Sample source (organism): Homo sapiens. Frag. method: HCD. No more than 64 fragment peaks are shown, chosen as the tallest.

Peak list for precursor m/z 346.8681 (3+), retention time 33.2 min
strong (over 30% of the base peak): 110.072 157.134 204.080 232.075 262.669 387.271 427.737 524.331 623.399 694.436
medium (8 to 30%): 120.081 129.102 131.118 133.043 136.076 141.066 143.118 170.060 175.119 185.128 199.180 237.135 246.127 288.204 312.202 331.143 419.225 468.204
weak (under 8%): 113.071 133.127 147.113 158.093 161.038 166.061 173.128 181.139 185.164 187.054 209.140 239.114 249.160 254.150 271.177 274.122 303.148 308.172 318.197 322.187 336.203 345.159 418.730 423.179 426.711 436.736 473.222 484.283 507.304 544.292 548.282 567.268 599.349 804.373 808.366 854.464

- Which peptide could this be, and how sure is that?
  ALC[Carbamidomethyl]AVHVIR, probability 99%

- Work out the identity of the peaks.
  y1	175.119
y2	288.204
y3	387.271
y4	524.331
y4 2+	262.669
y5	623.399
y5 2+	312.202
y6	694.436
y7	854.464
y7 2+	427.737
y8 2+	484.283
b2	185.128
b3	345.159
y1-NH3	158.093
y2-NH3	271.177
y4-NH3	507.304
y7-NH3 2+	419.225
a2	157.134
C[Carbamidomethyl]A-CO internal	204.080
VH-CO internal	209.140
C[Carbamidomethyl]A internal	232.075
VH internal	237.135
LC[Carbamidomethyl]-CO internal	246.127
LC[Carbamidomethyl] internal	274.122
AVH internal	308.172
C[Carbamidomethyl]AV internal	331.143
VHV internal	336.203
C[Carbamidomethyl]AVH internal	468.204
H immonium	110.072
C(cam) immonium	133.043

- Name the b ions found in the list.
  b2 and b3.

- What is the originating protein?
  AP-1 complex subunit gamma-1 (AP1G1, O43747), residues 158 to 166.